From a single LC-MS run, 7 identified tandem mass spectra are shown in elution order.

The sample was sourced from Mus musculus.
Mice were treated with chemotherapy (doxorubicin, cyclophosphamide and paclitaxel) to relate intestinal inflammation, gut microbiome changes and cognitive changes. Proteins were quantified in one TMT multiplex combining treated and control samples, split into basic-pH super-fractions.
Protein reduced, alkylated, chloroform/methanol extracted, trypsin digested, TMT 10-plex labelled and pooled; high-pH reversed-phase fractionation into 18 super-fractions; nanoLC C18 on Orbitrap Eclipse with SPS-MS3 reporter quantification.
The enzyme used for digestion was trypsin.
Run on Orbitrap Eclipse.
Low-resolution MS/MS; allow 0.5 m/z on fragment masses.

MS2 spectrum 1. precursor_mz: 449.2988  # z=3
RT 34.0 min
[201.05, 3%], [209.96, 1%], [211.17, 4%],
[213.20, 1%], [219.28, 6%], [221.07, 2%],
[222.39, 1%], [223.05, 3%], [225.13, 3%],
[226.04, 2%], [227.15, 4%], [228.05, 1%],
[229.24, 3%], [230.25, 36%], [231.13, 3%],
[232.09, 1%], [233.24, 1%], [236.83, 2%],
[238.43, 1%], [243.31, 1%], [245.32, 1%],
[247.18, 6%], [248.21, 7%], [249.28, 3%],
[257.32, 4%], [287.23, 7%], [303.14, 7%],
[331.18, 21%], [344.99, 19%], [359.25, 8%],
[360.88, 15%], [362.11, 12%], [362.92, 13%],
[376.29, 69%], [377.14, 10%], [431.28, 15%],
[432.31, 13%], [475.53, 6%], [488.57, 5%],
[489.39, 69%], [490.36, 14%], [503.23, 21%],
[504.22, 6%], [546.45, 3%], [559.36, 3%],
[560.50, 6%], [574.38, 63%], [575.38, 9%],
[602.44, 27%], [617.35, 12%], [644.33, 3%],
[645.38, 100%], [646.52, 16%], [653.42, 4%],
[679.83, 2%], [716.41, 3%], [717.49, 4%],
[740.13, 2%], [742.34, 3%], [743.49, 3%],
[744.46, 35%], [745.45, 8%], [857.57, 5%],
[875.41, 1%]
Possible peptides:
- (+229.16)-TTAAAVILK(+229.16)	0.99
Annotated peaks: b_5 = 645.38; y_2 = 489.39; y_1 = 376.29; b_4 = 574.38; b_6 = 744.46; y_3 = 602.44; b_1 = 331.18; b_3 = 503.23; b_5 M+1 = 646.52; y_2 M+1 = 490.36; y_1 M+1 = 377.14; b_4 M+1 = 575.38; b_6 M+1 = 745.45; y_1-NH3 = 359.25; a_1 = 303.14; b_3 M+1 = 504.22; b_7 = 857.57

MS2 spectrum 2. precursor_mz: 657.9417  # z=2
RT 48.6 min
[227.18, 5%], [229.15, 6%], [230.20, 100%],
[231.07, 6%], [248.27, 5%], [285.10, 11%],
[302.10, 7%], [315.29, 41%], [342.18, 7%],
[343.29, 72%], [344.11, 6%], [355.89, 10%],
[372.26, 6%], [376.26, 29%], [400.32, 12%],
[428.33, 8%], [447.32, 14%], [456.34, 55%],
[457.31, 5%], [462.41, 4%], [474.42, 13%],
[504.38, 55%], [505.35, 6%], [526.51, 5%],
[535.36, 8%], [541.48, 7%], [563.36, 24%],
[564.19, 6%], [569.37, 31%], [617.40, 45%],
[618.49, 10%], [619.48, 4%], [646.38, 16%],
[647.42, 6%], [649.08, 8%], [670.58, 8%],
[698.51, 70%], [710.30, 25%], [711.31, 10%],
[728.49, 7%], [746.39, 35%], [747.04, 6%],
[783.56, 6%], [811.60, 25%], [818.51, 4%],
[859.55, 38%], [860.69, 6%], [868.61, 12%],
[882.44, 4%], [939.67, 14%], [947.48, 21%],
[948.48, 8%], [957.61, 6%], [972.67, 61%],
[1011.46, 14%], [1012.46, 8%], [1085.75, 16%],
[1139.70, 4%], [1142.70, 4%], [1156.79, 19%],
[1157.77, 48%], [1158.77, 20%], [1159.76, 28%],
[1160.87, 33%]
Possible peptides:
- (+229.16)-ILLEIGAK(+229.16)	0.99
Annotated peaks: b_1 = 343.29; b_4 = 698.51; y_7 = 972.67; y_3 = 504.38; b_2 = 456.34; y_4 = 617.40; a_1 = 315.29; y_6 = 859.55; y_5 = 746.39; b_3 = 569.37; y_1 = 376.26; b_5 = 811.60; y_2 = 447.32; b_7 = 939.67; b_6 = 868.61; y_4 M+1 = 618.49; a_2 = 428.33; p-H2O++ = 649.08; y_5-H2O = 728.49; a_3 = 541.48; y_6 M+1 = 860.69; y_3 M+1 = 505.35; a_5 = 783.56; b_2 M+1 = 457.31

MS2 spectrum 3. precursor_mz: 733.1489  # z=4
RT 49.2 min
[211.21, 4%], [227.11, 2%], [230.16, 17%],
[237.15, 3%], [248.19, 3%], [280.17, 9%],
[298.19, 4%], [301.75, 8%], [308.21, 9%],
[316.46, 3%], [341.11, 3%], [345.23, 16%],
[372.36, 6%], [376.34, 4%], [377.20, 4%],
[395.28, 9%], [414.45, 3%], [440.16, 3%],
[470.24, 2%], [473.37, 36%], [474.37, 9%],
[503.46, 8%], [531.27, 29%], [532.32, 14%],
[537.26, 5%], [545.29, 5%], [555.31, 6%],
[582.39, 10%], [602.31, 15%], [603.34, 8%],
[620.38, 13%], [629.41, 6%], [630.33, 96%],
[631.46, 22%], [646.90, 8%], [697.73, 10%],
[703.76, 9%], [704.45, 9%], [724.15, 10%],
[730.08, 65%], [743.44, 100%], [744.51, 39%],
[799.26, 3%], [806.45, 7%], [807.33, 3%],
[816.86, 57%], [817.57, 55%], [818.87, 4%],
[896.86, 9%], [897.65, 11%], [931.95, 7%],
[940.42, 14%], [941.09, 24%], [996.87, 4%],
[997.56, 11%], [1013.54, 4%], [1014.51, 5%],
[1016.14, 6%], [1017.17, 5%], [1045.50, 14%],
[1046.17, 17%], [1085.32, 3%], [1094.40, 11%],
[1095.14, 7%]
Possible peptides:
- (+229.16)-DWVIPPISC(+57.02)PENEK(+229.16)GEFPK(+229.16)	0.99
Annotated peaks: b_4 = 743.44; b_3 = 630.33; y_15+++ = 730.08; y_10++ = 816.86; b_4 M+1 = 744.51; y_2 = 473.37; b_2 = 531.27; b_3 M+1 = 631.46; b_1 = 345.23; a_3 = 602.31; y_14++ = 1045.50; y_12++ = 940.42; y_3 = 620.38; y_15++ = 1094.40; y_14+++ or b_10++ = 697.73; y_6++ = 582.39; y_11++ = 896.86; y_2 M+1 = 474.37; y_7++ = 646.90; y_5 = 806.45; y_1 = 376.34; y_2++ = 237.15; y_5 M+1 = 807.33

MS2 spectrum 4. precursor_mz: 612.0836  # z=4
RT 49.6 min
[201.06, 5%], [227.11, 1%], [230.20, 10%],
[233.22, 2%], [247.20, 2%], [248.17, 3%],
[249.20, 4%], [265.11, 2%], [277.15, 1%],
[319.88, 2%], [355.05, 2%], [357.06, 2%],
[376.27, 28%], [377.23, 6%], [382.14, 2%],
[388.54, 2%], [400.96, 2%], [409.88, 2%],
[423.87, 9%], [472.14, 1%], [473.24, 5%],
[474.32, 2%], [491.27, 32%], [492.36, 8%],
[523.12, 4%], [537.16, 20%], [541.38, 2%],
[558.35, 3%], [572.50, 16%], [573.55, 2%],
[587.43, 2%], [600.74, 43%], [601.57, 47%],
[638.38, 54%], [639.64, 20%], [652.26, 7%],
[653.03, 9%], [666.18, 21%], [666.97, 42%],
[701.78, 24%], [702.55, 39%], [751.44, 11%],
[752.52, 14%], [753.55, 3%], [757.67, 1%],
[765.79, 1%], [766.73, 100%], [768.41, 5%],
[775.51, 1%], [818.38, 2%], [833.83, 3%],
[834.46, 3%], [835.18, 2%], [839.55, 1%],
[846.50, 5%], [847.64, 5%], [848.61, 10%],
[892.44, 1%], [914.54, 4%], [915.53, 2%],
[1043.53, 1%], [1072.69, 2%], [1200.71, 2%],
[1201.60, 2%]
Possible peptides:
- (+229.16)-K(+229.16)MGAPEAGMAEYLFDK(+229.16)	0.99
Annotated peaks: b_11++ = 766.73; y_3 = 638.38; b_8++ = 600.74; y_2 = 491.27; y_1 = 376.27; b_10++ = 701.78; b_9++ = 666.18; b_6++ = 537.16; b_7++ = 572.50; y_4 = 751.44; b_4++ = 423.87; y_2 M+1 = 492.36; y_1 M+1 = 377.23; b_4 = 846.50; y_2-H2O = 473.24; y_5 = 914.54; y_3++ = 319.88; b_1 = 587.43; b_8 = 1200.71; y_5 M+1 = 915.53; b_8 M+1 = 1201.60; y_2-H2O M+1 = 474.32; b_3 = 775.51

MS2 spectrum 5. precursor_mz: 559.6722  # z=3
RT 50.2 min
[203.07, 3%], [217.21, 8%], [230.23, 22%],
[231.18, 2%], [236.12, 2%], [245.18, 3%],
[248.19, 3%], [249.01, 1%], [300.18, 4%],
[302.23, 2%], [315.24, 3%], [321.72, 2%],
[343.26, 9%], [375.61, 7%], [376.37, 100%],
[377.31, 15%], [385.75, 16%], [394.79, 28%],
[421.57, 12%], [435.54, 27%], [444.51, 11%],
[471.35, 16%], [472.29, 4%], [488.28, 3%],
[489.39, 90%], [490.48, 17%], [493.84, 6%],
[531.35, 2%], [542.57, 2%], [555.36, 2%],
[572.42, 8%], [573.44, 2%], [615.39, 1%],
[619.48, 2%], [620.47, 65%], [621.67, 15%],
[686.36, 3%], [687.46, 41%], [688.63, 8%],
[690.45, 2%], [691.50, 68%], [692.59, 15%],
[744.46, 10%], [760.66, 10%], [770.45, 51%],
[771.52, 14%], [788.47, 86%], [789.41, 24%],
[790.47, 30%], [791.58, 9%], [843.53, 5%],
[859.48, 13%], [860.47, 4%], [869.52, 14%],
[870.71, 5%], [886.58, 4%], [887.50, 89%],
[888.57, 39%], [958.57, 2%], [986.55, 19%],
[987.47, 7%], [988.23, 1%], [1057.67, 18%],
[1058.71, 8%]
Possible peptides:
- (+229.16)-IQTDTVVAMLK(+229.16)	0.99
Annotated peaks: y_1 = 376.37; y_2 = 489.39; b_6 = 887.50; b_5 = 788.47; y_4 = 691.50; y_3 = 620.47; b_5-H2O = 770.45; b_4 = 687.46; b_6 M+1 = 888.57; y_5 = 790.47; b_5++ = 394.79; b_6-H2O++ = 435.54; b_5 M+1 = 789.41; b_7 = 986.55; b_8 = 1057.67; y_2 M+1 = 490.48; b_2 = 471.35; b_5-H2O++ = 385.75; y_4 M+1 = 692.59; y_1 M+1 = 377.31; y_3 M+1 = 621.67; b_6-H2O = 869.52; b_5-H2O M+1 = 771.52; b_6++ = 444.51; b_1 = 343.26; y_5 M+1 = 791.58; b_4 M+1 = 688.63; b_8 M+1 = 1058.71; b_3 = 572.42; b_7 M+1 = 987.47; b_7++ = 493.84; b_6-H2O M+1 = 870.71; b_2 M+1 = 472.29; a_1 = 315.24; y_2++ = 245.18; b_3 M+1 = 573.44

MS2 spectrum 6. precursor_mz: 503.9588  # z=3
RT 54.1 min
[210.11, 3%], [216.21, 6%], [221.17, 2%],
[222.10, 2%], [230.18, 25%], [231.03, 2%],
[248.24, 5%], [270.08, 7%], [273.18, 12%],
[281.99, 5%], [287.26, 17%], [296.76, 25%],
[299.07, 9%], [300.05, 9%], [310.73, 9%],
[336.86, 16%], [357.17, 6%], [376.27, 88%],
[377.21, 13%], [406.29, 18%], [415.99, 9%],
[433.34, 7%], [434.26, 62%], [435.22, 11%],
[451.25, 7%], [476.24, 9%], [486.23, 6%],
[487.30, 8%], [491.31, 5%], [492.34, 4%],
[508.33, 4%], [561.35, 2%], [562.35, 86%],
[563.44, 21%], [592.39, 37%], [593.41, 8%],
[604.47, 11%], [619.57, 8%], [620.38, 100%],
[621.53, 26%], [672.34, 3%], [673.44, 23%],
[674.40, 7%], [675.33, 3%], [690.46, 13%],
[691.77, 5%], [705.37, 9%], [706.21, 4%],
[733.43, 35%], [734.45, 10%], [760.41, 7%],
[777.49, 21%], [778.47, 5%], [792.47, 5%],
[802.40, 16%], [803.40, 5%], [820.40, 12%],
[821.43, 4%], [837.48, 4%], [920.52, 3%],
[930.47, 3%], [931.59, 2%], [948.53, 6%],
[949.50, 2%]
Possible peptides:
- (+229.16)-GFWLSQWK(+229.16)	0.99
Annotated peaks: b_3 = 620.38; y_1 = 376.27; y_2 = 562.35; b_2 = 434.26; a_3 = 592.39; b_4 = 733.43; b_3 M+1 = 621.53; y_3-NH3 = 673.44; y_4 = 777.49; y_2 M+1 = 563.44; a_2 = 406.29; b_1 = 287.26; b_5-H2O = 802.40; y_3 = 690.46; y_1 M+1 = 377.21; b_5 = 820.40; b_2 M+1 = 435.22; b_4 M+1 = 734.45; b_3++ = 310.73; y_4-NH3 = 760.41; y_3-NH3 M+1 = 674.40; b_6 = 948.53; b_5-H2O M+1 = 803.40; y_4 M+1 = 778.47; b_5 M+1 = 821.43; b_6-H2O = 930.47; b_6 M+1 = 949.50

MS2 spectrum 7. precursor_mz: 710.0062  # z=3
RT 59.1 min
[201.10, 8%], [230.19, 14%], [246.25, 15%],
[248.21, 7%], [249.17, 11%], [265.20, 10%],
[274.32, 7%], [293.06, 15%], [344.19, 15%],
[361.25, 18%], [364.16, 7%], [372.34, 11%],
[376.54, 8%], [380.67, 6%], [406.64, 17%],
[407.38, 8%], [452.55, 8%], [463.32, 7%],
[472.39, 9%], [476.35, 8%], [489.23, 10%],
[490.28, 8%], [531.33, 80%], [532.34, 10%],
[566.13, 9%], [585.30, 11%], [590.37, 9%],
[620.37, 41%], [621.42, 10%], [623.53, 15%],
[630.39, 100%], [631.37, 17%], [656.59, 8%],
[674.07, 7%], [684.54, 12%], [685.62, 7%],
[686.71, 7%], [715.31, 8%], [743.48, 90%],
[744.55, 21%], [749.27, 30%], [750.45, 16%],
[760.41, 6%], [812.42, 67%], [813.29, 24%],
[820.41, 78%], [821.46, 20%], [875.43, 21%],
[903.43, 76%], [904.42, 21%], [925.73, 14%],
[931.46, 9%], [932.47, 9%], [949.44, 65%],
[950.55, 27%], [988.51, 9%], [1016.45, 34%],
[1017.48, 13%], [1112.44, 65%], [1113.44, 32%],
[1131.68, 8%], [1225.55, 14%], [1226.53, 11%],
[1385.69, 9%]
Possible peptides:
- (+229.16)-EGDVLC(+57.02)IYEAEMQWR	0.99
Annotated peaks: b_4 = 630.39; b_5 = 743.48; b_3 = 531.33; y_6 = 820.41; b_6 = 903.43; y_7 = 949.44; y_8 = 1112.44; y_4 = 620.37; b_7 = 1016.45; y_8 M+1 = 1113.44; y_5 = 749.27; y_7 M+1 = 950.55; b_13-H2O++ or a_6 = 875.43; b_6 M+1 = 904.42; b_5 M+1 = 744.55; y_6 M+1 = 821.46; y_2 = 361.25; b_4 M+1 = 631.37; y_5 M+1 = 750.45; y_2-NH3 = 344.19; y_9 = 1225.55; b_7 M+1 = 1017.48; y_10-H2O++ = 684.54; b_5++ = 372.34; y_9 M+1 = 1226.53; b_3 M+1 = 532.34; y_3 = 489.23; y_4 M+1 = 621.42; y_10 = 1385.69; b_8++ = 590.37; y_7-H2O = 931.46